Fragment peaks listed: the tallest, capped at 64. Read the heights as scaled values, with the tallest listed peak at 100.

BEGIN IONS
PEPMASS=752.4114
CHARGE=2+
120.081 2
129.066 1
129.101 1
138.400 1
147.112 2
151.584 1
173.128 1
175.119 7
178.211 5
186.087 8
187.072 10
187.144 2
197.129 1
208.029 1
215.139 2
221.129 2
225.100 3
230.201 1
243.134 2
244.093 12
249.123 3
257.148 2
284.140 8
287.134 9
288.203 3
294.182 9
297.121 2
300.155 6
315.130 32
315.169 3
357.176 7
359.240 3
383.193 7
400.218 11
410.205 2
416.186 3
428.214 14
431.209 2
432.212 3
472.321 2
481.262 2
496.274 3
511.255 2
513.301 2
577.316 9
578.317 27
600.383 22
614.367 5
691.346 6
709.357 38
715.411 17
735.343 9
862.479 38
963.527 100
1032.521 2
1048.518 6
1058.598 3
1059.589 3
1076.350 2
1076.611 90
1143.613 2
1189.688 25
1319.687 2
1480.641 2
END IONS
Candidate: EGIQIVTFPDKTR
Chance of being right: 0.40
Other contenders: EGLQIVTFPDKTR (0.40); EGIQITVFPDKTR (0.10)
Interpreted peaks for the first candidate:
m/z 120.081: F immonium
m/z 175.119: y1
m/z 187.072: b2
m/z 300.155: b3
m/z 400.218: a4
m/z 410.205: b4-H2O
m/z 428.214: b4
m/z 963.527: y8
m/z 1058.598: y9-H2O
m/z 1059.589: y9-NH3
m/z 1076.611: y9

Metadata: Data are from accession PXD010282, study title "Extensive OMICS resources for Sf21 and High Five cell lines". Species listed for the study: Spodoptera frugiperda and Trichoplusia ni. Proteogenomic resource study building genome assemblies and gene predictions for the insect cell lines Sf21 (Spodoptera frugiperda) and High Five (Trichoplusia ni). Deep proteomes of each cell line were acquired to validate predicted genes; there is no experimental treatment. Conditions of this sample: strain: High Five; material: cells; extract: tryptic peptides, high pH reversed-phase prefractionated; method: MaxQuant Andromeda peak list, HCD FTMS. The digest was prepared with trypsin. Fragment peaks have been charge-reduced to 1+ wherever their charge could be determined.